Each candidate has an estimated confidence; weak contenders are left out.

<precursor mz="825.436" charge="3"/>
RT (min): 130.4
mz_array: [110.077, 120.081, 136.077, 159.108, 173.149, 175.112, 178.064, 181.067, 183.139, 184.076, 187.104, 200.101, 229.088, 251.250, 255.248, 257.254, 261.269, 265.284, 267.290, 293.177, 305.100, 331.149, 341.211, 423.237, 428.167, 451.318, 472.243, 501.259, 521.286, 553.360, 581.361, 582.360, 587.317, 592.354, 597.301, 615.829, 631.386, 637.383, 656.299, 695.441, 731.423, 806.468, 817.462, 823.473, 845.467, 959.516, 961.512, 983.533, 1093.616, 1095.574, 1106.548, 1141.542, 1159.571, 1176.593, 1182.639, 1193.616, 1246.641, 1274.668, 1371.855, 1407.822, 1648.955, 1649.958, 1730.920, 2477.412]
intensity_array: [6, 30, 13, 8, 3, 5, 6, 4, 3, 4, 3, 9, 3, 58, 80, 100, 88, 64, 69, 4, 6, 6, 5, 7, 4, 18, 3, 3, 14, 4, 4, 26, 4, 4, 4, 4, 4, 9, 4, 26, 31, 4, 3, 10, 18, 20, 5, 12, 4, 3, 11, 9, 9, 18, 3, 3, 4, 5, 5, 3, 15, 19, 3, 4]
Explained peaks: 120.081 imm(F), 451.318 y1+, 521.286 b2+, 582.360 y2+, 695.441 y3+, 731.423 b4+, 806.468 y4-NH3+, 845.467 b5+, 959.516 b6+, 983.533 y5+, 1176.593 b8-NH3+, 1182.639 y7+, 1193.616 b8+, 1274.668 b9-H2O+
Rank 1: (tmtpro)-ESPLNNFSVAQC(cam)QLMK(tmtpro)
Probability: 99%
Chemical formula: C95[13C]14H178N24[15N]4O32S2
Calculated mass: 2473.2954 Da
Share of listed intensity explained: 24%
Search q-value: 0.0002
Neutral mass: 2473.286 Da
Residues whose order the peaks leave open: E1-S2, P3-L4, F7-S8, A10-Q11, C12-Q13

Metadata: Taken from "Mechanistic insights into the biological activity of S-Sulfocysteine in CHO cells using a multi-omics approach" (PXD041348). Biological source: Cricetulus griseus. The sample: run type: fraction series; strain: CHO-K1 GS; material: cells; extract: tryptic peptides, high pH reversed-phase fraction; fraction: fraction 3. Proteolysis was carried out with trypsin. The mass spectrometer used for acquisition was timsTOF Pro.